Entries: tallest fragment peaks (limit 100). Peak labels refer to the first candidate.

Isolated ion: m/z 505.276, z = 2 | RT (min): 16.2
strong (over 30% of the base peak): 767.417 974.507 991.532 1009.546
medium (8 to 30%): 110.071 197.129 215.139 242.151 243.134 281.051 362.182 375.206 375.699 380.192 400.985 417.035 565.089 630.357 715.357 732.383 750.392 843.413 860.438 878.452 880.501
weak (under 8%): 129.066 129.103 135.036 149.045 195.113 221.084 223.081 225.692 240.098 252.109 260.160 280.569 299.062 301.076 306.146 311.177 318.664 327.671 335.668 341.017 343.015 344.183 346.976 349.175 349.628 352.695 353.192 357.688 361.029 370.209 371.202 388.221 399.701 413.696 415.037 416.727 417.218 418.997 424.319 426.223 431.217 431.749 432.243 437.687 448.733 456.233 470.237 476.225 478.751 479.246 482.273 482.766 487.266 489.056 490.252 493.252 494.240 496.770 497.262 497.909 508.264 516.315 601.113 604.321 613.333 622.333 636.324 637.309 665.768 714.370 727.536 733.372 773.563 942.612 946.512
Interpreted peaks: 260.160 is y2, 388.221 is y3, 516.315 is y4, 630.357 is y5, 767.417 is y6, 880.501 is y7, 243.134 is b2, 380.192 is b3, 494.240 is b4, 622.333 is b5, 750.392 is b6, 375.699 is b6++, 878.452 is b7, 242.151 is y2-H2O, 370.209 is y3-H2O, 613.333 is y5-NH3, 432.243 is y7-NH3++, 362.182 is b3-H2O, 476.225 is b4-H2O, 604.321 is b5-H2O, 732.383 is b6-H2O, 733.372 is b6-NH3, 860.438 is b7-H2O, 431.217 is b7-NH3++, 215.139 is a2, 496.770 is precursor-NH3++, 1009.546 is precursor, 252.109 is HN internal, 371.202 is NKQ internal, 508.264 is HNKQ internal, 110.071 is immonium H
Possible identities:
- EIHNKQQL, very high, 99%
Backbone bonds with an ion: 7 of 7
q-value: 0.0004
Protein: Intersectin-1 (ITSN1, Q15811)
Observed mass: 1008.537 Da

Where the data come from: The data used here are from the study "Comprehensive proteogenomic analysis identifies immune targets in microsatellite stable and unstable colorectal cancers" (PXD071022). Material from Homo sapiens was analysed. Sample conditions: material: primary tumor tissue (colon); clinical group: colorectal signet ring cell carcinoma; extract: HLA class I peptides (W6/32 immunoprecipitation). These are peptides measured without any protease digest. Note that the instrument was Orbitrap Ascend.